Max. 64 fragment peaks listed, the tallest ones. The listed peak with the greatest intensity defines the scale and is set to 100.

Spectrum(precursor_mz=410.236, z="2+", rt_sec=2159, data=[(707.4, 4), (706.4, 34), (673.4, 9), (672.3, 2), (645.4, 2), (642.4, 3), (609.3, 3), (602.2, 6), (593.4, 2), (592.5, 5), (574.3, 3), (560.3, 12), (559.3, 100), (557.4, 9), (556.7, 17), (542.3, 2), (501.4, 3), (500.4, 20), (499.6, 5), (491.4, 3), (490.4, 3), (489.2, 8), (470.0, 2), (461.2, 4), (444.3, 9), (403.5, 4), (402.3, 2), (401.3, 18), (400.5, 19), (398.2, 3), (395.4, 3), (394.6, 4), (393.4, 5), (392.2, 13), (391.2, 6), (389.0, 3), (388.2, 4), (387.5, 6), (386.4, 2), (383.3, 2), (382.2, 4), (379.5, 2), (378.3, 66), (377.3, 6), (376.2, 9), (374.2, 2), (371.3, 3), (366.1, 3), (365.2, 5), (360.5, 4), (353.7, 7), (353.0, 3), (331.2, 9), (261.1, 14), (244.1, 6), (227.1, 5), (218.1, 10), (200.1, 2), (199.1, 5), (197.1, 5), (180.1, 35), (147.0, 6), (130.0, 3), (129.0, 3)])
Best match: LM[Oxidation]DILAK
Assignment confidence: 0.98
Other candidates: none found
Mods: oxidation on M2 | Formula: C36H66N8O11S | Bonds covered: 6 of 6 | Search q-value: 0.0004 | Protein: Cell wall protein cwp22 (cwp22, Q183E7) | Residues: 638-644
Assigned peaks:
559.3 y5
706.4 y6
261.1 b2
560.3 y5 isotope
218.1 y2
376.2 b3
444.3 y4
673.4 b6
331.2 y3
489.2 b4
147.0 y1
707.4 y6 isotope
461.2 a4
129.0 y1-H2O
574.3 a5
490.4 b4 isotope
542.3 y5-NH3

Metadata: Species sampled: Clostridioides difficile 630. Sample details: strain: 630Δerm; material: cells; extract: cytosolic protein fraction; medium: brain heart infusion (BHI) complex medium; time: early stationary phase; internal standard: 15N-labelled cells grown on 15N-CDCM. Digestion was done with trypsin. The mass spectrometer used was LTQ Orbitrap Velos, with CID as the fragmentation method. The fragment scans are low resolution (about ±0.5 m/z).